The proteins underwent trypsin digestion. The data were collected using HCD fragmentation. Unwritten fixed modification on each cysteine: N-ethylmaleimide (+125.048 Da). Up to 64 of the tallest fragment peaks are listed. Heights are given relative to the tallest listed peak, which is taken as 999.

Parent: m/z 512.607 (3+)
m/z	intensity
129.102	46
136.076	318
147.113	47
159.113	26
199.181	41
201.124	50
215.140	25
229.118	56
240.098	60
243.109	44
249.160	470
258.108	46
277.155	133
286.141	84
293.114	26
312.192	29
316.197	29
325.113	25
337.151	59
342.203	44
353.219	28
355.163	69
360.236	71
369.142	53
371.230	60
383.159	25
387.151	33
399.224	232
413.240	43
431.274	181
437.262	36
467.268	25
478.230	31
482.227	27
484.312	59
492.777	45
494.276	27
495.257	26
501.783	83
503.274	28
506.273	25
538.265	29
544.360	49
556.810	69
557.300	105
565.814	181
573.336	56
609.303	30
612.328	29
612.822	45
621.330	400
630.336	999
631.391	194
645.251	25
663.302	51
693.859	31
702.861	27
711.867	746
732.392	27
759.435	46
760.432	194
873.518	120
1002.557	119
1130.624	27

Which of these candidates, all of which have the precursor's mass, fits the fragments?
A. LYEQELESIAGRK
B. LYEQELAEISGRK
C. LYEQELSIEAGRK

Candidate A: LYEQELESIAGRK.

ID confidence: high
Fragment ions: 147.113 (y1), 360.236 (y3), 431.274 (y4), 544.360 (y5), 631.391 (y6), 316.197 (y6(2+)), 760.432 (y7), 873.518 (y8), 437.262 (y8(2+)), 1002.557 (y9), 501.783 (y9(2+)), 1130.624 (y10), 565.814 (y10(2+)), 630.336 (y11(2+)), 711.867 (y12(2+)), 277.155 (b2), 663.302 (b5), 129.102 (y1-H2O), 492.777 (y9-H2O(2+)), 556.810 (y10-H2O(2+)), 557.300 (y10-NH3(2+)), 621.330 (y11-H2O(2+)), 702.861 (y12-H2O(2+)), 249.160 (a2), 201.124 (int SI), 240.098 (int EQ-H2O), 258.108 (int EQ), 293.114 (int YE), 369.142 (int EQE-H2O), 387.151 (int EQE), 136.076 (imm(Y))